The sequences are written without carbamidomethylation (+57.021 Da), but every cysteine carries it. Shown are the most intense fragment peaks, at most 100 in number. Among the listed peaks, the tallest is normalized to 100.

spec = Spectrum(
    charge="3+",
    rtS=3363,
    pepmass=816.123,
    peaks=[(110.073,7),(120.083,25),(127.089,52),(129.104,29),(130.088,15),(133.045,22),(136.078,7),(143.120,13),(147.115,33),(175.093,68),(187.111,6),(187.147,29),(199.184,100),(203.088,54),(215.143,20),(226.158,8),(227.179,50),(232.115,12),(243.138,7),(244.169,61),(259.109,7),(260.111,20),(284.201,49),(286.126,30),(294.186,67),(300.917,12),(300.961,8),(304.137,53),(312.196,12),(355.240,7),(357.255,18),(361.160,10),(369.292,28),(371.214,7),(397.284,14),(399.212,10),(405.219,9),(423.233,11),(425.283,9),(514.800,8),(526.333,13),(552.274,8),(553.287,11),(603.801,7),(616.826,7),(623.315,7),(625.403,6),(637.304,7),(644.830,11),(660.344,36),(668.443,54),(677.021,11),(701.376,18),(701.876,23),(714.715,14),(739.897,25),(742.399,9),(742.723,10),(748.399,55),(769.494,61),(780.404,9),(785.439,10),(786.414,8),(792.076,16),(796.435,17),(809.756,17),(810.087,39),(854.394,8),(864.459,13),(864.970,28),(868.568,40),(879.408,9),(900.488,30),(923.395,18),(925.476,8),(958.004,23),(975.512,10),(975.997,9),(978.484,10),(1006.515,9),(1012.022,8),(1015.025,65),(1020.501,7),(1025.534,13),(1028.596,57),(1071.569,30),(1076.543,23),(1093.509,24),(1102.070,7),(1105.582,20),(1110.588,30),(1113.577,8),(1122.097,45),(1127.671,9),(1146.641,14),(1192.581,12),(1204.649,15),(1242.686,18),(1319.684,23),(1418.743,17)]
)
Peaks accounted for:
147.115 → y1
244.169 → y2
357.255 → y3
668.443 → y6
769.494 → y7
868.568 → y8
1028.596 → y9
514.800 → y9++
1127.671 → y10
1242.686 → y11
1025.534 → y19++
1110.588 → y21++
227.179 → b2
284.201 → b3
397.284 → b4
1105.582 → b11
1204.649 → b12
1319.684 → b13
660.344 → b13++
1418.743 → b14
129.104 → y1-H2O
130.088 → y1-NH3
226.158 → y2-H2O
423.233 → b8-H2O++
199.184 → a2
369.292 → a4
294.186 → internal PTL-H2O
312.196 → internal PTL
355.240 → internal LGIA
361.160 → internal CVT
425.283 → internal PTLL
110.073 → Imm-H
133.045 → Imm-C(cam)
Possible sequences: {"LLGIAEEHNGAVDVCVTPTLLPK": "90%"}
PTMs: only the fixed ones; Calculated monoisotopic mass: 2445.2937 Da; Matched intensity: 44%; Source protein: Homoserine dehydrogenase (hom, A0A1D2KIY0); Location: 248-270; Neutral mass: 2445.347 Da; Residues whose order the peaks leave open: A5-A11, P18-L20
Probable second peptide in the scan: SGNLDPAVVPYLMEK, 2+, precursor 816.93. Ions: b3 259.109, y6 780.404, b11 1113.577, y10 1146.641

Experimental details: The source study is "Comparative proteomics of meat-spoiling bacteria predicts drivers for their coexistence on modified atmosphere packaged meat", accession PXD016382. Cells lysed in 8 M urea by bead beating, reduced (DTT), alkylated (chloroacetamide), trypsin digested, desalted; nanoLC C18 50 min gradient on Q Exactive HF-X, DDA, HCD, positive mode, label-free quantification. Sample details: material: bacterial cells; medium: meat simulation medium; time: exponential growth phase. Cleavage enzyme: trypsin. Mass spectrometer: Q Exactive HF-X. Fragmentation method: HCD.